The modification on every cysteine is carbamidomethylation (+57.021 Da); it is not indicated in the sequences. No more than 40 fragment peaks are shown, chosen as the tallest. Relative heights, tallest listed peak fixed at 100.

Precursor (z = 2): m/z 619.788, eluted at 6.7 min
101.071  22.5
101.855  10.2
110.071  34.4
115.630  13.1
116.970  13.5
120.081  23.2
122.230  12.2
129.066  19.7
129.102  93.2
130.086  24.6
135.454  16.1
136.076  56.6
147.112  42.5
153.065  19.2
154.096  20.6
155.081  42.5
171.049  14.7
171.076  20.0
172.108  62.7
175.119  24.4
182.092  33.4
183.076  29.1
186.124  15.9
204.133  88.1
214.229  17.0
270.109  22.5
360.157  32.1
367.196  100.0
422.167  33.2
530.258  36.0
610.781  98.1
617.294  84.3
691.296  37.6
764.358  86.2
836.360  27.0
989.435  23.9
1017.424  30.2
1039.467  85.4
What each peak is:
147.112 y1
204.133 y2
367.196 y3
530.258 y4
617.294 y5
764.358 y6
1039.467 y9
129.102 y1-18
130.086 y1-17
186.124 y2-18
182.092 b2-18
183.076 b2-17
270.109 b3-17
691.296 b7-18
1017.424 b9-18
101.071 a1
172.108 a2
610.781 p-18(2+)
120.081 immonium F
136.076 immonium Y
Putative IDs:
#1 QASSTFSYYGK (confidence 99%)
Elemental formula: C56H79N13O19
Theoretical neutral mass: 1237.5615 Da
Intensity explained: 73%
Cleavages seen: 7 of 10
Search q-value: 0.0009
Neutral mass: 1237.561 Da
Residues whose order the peaks leave open: Q1-A2, S3-T5

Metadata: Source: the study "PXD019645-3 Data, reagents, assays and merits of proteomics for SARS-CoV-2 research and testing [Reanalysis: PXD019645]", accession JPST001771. Protein cleavage by trypsin. Instrument | Orbitrap Fusion Lumos.